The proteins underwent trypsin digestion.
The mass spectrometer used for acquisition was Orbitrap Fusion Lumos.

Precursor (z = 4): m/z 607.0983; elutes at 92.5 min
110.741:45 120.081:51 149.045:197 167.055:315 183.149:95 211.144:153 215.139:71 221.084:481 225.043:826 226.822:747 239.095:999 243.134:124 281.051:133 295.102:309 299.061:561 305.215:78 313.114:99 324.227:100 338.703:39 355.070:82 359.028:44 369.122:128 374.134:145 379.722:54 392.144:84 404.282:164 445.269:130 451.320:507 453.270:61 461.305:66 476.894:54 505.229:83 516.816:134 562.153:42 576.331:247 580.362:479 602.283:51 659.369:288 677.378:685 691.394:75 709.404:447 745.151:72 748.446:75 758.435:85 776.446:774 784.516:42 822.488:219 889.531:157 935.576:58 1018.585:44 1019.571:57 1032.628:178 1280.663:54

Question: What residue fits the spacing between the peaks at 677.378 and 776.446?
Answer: A residue mass of 99.068, that of valine (V), matches the observed gap of 99.068.

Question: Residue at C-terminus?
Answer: That is lysine (K).

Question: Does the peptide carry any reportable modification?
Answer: Yes, it is modified: a TMTpro tag on the N-terminus and a TMTpro tag on K16.

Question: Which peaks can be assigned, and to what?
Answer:
451.320 y1
580.362 y2
709.404 y3
822.488 y4
935.576 y5
1032.628 y6
516.816 y6++
404.282 b1
461.305 b2
576.331 b3
677.378 b4
776.446 b5
889.531 b6
1280.663 b9
691.394 y3-H2O
659.369 b4-H2O
758.435 b5-H2O
183.149 internal LP-CO
211.144 internal LP
215.139 internal IE-CO
243.134 internal IE
324.227 internal LPL
374.134 internal EFD-H2O
392.144 internal EFD
453.270 internal PLLE
505.229 internal IEFD
120.081 immonium F
305.215 whole tag

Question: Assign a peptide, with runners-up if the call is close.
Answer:
* [TMTpro]-VGDTVIEFDLPLLEEK[TMTpro] (99%)

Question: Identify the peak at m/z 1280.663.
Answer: m/z 1280.663 = b9; the first 9 residues (VGDTVIEFD), charge 1+.

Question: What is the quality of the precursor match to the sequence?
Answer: Error -0.3 ppm vs. calculated m/z 607.0985.